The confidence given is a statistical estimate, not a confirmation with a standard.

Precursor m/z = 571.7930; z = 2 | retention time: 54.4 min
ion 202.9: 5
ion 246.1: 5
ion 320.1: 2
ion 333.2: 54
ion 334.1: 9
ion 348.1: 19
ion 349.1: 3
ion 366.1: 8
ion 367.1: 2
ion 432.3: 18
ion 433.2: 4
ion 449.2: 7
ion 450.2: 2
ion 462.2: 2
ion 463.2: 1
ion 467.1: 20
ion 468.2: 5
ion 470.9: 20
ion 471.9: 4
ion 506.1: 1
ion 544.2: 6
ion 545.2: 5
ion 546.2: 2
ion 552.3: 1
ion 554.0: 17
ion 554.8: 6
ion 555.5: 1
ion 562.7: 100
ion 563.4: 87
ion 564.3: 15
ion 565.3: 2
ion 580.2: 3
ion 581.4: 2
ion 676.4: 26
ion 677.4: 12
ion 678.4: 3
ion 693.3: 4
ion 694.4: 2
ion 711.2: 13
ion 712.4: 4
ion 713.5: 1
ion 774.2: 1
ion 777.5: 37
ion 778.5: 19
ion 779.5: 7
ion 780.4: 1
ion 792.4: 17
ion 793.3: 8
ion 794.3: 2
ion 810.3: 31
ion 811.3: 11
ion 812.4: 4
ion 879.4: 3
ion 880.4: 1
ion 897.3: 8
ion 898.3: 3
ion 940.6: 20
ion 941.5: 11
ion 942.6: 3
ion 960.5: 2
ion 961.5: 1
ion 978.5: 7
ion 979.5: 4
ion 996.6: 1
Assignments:
y2 +VK	246.1
y3 +S	333.2
y4 +V	432.3
y6 +IM	676.4
y7 +T	777.5
y8 +Y	940.6
y8²⁺	470.9
b2 +DS	202.9
b3 +Y	366.1
b4 +T	467.1
b5 +I	580.2
b6 +M	711.2
b7 +V	810.3
b8 +S	897.3
b3-H2O	348.1
b4-H2O	449.2
b6-H2O	693.3
b7-H2O	792.4
b8-H2O	879.4
b9-H2O	978.5
precursor-H2O²⁺	562.7
b3+i	367.1
y4+i	433.2
b4+i	468.2
y6+i	677.4
b6-H2O+i	694.4
b6+i	712.4
y7+i	778.5
b7-H2O+i	793.3
b7+i	811.3
b8-H2O+i	880.4
b8+i	898.3
y8+i	941.5
Proposed sequence: DSYTIMVSVK [near certain, 99%]
Mods: none
Share of listed intensity explained: 72%
Backbone bonds with an ion: 7 of 9
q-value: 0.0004
Observed mass: 1141.571 Da

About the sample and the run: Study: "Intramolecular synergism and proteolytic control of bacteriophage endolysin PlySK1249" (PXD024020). Organisms in this study: Streptococcus agalactiae FSL S3-026 and Streptococcus dysgalactiae subsp. equisimilis SK1249. Proteolysis: trypsin. Fragment masses are of low resolution, good to about 0.5 m/z.